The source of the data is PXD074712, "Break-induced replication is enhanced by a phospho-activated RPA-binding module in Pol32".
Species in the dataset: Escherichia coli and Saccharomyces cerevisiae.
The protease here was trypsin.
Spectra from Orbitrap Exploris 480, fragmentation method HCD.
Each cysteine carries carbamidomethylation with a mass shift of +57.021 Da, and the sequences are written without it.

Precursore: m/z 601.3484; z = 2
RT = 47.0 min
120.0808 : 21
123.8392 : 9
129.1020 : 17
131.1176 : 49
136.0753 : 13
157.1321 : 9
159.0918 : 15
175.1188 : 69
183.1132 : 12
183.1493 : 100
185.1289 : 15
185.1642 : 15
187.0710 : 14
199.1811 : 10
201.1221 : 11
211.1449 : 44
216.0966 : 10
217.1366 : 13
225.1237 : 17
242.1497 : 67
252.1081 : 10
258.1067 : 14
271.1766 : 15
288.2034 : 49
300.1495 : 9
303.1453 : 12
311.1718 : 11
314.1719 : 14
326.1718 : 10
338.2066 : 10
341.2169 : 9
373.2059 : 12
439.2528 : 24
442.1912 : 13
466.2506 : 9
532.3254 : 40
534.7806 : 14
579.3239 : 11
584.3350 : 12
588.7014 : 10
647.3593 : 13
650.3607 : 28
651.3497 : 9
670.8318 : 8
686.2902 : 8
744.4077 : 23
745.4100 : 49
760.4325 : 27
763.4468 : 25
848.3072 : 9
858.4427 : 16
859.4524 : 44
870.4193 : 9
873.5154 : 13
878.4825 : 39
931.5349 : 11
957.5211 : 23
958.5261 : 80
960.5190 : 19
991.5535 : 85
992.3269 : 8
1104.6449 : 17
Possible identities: {"PILDIALQYR": "99%"}
Modified residues: none | Molecular formula: C56H92N14O15 | Calculated monoisotopic mass: 1200.6867 Da | Bond coverage: 7 of 9 | Protein's organism: Escherichia coli | Observed mass: 1200.682 Da | Order taken from the database: L7-Y9
Labelled peaks: 175.12 is y1, 579.32 is y4, 650.36 is y5, 763.45 is y6, 878.48 is y7, 991.55 is y8, 1104.64 is y9, 211.14 is b2, 439.25 is b4, 183.15 is a2, 136.08 is imm. Y